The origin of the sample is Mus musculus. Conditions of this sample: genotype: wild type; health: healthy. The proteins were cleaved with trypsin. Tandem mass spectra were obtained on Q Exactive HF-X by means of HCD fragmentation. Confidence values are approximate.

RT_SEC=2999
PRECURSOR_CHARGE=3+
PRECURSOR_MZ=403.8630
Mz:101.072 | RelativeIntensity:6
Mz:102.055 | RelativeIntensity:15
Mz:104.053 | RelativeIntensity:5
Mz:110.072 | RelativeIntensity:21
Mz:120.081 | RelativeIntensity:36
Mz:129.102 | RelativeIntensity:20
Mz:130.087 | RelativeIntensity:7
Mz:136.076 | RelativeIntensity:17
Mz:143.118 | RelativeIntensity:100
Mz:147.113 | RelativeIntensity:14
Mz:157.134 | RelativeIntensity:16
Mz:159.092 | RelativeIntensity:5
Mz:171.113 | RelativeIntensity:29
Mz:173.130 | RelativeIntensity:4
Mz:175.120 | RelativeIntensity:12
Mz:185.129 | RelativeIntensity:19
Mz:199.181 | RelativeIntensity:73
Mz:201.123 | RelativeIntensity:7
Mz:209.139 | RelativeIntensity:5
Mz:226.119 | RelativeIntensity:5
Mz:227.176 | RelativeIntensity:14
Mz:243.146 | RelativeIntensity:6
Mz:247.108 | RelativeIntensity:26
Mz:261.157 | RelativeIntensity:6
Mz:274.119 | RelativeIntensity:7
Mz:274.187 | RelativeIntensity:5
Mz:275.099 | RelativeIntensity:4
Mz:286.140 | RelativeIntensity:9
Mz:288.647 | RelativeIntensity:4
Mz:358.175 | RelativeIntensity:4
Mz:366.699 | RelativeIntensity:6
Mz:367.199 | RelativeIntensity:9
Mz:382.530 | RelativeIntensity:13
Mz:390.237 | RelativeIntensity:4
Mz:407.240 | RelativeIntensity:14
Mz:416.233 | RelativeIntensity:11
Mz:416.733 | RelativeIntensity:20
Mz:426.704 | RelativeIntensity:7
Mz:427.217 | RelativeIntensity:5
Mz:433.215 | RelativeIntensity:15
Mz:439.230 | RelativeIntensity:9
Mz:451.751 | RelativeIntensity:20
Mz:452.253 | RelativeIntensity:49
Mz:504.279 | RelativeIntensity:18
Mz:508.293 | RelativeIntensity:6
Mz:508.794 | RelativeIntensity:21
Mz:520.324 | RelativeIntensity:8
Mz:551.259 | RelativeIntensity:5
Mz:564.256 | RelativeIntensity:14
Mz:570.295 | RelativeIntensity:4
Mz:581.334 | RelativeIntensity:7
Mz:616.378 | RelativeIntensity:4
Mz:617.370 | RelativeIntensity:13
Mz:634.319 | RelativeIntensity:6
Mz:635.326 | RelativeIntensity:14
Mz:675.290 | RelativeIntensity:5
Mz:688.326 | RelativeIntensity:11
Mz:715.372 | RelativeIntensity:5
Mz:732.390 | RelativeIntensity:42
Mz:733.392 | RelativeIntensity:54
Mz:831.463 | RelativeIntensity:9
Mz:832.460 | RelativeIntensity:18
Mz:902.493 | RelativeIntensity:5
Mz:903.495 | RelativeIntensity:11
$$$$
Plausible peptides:
1. M(ox)PLFEHYTR (fairly high)
Modified residues: oxidation on M1 | Chemical formula: C55H80N14O15S | Precursor error: +1.9 ppm | Matched intensity: 15% | Bonds covered: 4 of 8 | Protein: Cytosol aminopeptidase (Lap3, Q9CPY7) | Organism: Mus musculus | Observed mass: 1208.567 Da
Fragment annotation: immonium E (102.055) | immonium M (104.053) | immonium H (110.072) | immonium F (120.081) | immonium Y (136.076) | y1 (175.120) | y4^2+ (288.647) | b3 (358.175) | precursor-CH4SO^3+ (382.530) | y6^2+ (426.704) | y3 (439.230) | b5-CH4SO (570.295)
Apparently also in the isolation window: HVIGLQMGSNR/3 at m/z 404.55, with b4 (407.240) | y4 (433.215) | b5 (520.324) | y5 (564.256)